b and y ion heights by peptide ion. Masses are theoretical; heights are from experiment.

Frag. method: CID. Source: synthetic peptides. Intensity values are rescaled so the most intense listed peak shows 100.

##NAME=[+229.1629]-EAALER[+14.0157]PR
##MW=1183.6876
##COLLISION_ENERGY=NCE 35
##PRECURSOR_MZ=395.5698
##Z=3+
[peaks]
501.287 100% <b3>
413.748 60% <y7(2+)>
272.172 54% <y2>
378.230 37% <y6(2+)>
175.119 33% <y1>
221.648 32% <y3(2+)>
430.250 31% <b2>
457.269 29% <b6(2+)>
614.371 28% <b4>
359.213 20% <b1>
505.795 19% <b7(2+)>
442.288 18% <y3>
743.414 18% <b5>
342.711 11% <y5(2+)>
571.331 5% <y4>
136.589 3% <y2(2+)>
684.415 2% <y5>
755.452 1% <y6>

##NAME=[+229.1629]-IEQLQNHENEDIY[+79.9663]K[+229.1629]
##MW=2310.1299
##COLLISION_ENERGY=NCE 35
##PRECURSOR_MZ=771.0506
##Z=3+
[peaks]
732.389 100% <y3>
847.416 51% <y4>
790.381 49% <b11(2+)>
611.325 31% <b8(2+)>
619.305 25% <y2>
955.541 20% <b6>
841.498 18% <b5>
1090.502 17% <y6>
668.346 15% <b9(2+)>
546.804 13% <b7(2+)>
713.440 13% <b4>
376.276 12% <y1>
600.355 8% <b3>
968.438 8% <b13(2+)>
472.297 7% <b2>
976.459 7% <y5>
1092.600 7% <b7>
678.805 6% <y8(2+)>
735.827 5% <y9(2+)>
343.254 3% <b1>
856.398 3% <y11(2+)>
610.276 2% <y7(2+)>
984.949 2% <y13(2+)>
1219.545 2% <y7>
545.755 1% <y6(2+)>
1221.642 1% <b8>

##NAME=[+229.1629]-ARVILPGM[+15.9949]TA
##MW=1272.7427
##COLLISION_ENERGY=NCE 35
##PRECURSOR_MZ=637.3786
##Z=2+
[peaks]
605.296 100% <y6>
782.545 11% <b5>
492.212 5% <y5>
542.331 5% <b8(2+)>
592.855 4% <b9(2+)>
669.461 2% <b4>